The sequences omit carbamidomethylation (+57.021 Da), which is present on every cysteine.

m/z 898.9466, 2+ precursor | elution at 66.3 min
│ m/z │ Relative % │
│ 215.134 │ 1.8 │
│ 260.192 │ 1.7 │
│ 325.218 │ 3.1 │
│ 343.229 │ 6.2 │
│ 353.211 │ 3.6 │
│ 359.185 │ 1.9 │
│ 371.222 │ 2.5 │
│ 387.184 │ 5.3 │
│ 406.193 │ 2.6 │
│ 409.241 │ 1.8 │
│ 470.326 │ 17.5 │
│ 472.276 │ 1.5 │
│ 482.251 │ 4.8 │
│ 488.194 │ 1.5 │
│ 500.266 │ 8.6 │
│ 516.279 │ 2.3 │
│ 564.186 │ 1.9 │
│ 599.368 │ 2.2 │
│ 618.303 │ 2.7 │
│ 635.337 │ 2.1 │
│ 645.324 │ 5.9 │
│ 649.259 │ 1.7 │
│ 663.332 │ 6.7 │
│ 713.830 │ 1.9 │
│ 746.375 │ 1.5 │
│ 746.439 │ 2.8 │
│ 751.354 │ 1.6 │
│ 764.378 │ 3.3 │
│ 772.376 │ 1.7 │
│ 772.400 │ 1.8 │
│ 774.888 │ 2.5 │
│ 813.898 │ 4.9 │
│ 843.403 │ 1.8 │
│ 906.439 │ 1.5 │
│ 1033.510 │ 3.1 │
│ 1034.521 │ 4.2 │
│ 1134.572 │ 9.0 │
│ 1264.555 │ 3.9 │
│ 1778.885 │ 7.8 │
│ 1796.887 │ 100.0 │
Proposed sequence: LGSIEYTGDDFEPLIK [near certain]
PTMs: none
Calculated monoisotopic mass: 1795.8880 Da
Share of listed intensity explained: 81%
Order not fixed by the main ion series: L1-G2, S3-I4, G8-D10, P13-L14, I15-K16
Annotated peaks:
- y2, 260.192
- y4, 470.326
- y5, 599.368
- y6, 746.439
- y9, 1033.510
- y10, 1134.572
- y12 2+, 713.830
- y14 2+, 813.898
- b4, 371.222
- b5, 500.266
- b6, 663.332
- b7, 764.378
- b4-H2O, 353.211
- b5-H2O, 482.251
- b6-H2O, 645.324
- b7-H2O, 746.375
- a4, 343.229
- a6, 635.337
- precursor, 1796.887
- int. GSIE, 387.184
- int. IEY, 406.193

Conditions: The enzyme used for digestion was trypsin.